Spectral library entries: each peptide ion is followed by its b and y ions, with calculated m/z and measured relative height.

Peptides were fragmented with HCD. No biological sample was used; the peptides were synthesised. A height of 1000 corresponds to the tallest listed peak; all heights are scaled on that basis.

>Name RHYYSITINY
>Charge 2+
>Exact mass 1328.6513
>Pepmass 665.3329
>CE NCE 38
#ProductMz  rel. int.  assignment
182.081  1000  y1
294.167  188  b2
296.124  296  y2
354.167  291  b5++
410.709  52  b6++
457.231  225  b3
461.233  89  b7++
620.294  372  b4
707.326  925  b5
820.410  542  b6
921.458  601  b7
1034.542  71  b8
1148.585  104  b9

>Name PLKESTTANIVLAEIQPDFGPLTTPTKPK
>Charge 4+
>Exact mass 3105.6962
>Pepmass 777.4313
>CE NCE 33
#ProductMz  rel. int.  assignment
147.113  68  y1
211.144  182  b2
244.166  414  y2
285.684  23  y5++
328.203  48  y9+++
339.239  103  b3
372.261  65  y3
414.727  58  b8++
468.282  99  b4
471.748  733  b9++
491.800  82  y9++
528.290  703  b10++
547.307  36  y15+++
555.314  317  b5
570.361  465  y5
577.824  270  b11++
593.845  151  y11++
634.366  57  b12++
651.359  46  y12++
656.361  49  b6
669.885  38  b13++
671.409  183  y6
699.885  985  y13++
734.406  70  b14++
757.409  68  b7
763.914  150  y14++
772.456  171  y7
820.456  181  y15++
828.446  153  b8
884.978  180  y16++
920.496  367  y17++
942.489  522  b9
977.038  311  y18++
982.593  219  y9
1026.572  157  y19++
1039.615  251  y10
1055.573  246  b10
1154.642  146  b11
1186.683  143  y11
1267.726  33  b12
1301.710  61  y12
1338.763  21  b13
1398.763  1000  y13
1467.805  22  b14
1526.821  63  y14

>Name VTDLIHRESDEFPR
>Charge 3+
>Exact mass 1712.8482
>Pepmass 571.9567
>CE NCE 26
#ProductMz  rel. int.  assignment
175.119  18  y1
201.123  158  b2
272.172  10  y2
316.150  103  b3
418.243  20  b7++
419.240  33  y3
429.234  61  b4
482.764  27  b8++
518.246  96  y8++
526.280  8  b9++
548.283  103  y4
583.794  44  b10++
586.776  382  y9++
643.318  370  y10++
648.315  31  b11++
663.310  7  y5
679.377  10  b6
699.860  232  y11++
750.342  21  y6
757.373  1000  y12++
807.897  713  y13++
879.384  22  y7

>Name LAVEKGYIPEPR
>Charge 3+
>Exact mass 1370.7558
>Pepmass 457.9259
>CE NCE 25
#ProductMz  rel. int.  assignment
175.119  6  y1
185.128  204  b2
249.637  394  y4++
272.172  331  y2
284.197  20  b3
306.179  13  y5++
381.213  28  b7++
401.214  16  y3
413.239  17  b4
437.755  14  b8++
480.269  134  y8++
498.267  1000  y4
541.334  14  b5
544.790  84  y9++
594.325  466  y10++
598.356  22  b6
611.351  44  y5
629.843  400  y11++
761.419  400  b7
774.414  22  y6
831.436  126  y7
874.503  94  b8
959.531  27  y8
1088.573  5  y9

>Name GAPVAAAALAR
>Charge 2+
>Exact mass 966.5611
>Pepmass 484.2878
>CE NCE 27
#ProductMz  rel. int.  assignment
129.066  17  b2
175.119  17  y1
226.119  69  b3
246.156  19  y2
325.187  46  b4
359.240  28  y3
371.732  3  y8++
396.224  52  b5
420.259  1000  y9++
430.277  81  y4
455.777  5  y10++
467.261  31  b6
501.314  140  y5
538.298  12  b7
572.352  225  y6
609.336  5  b8
643.389  534  y7
722.420  2  b9
742.457  97  y8
839.510  44  y9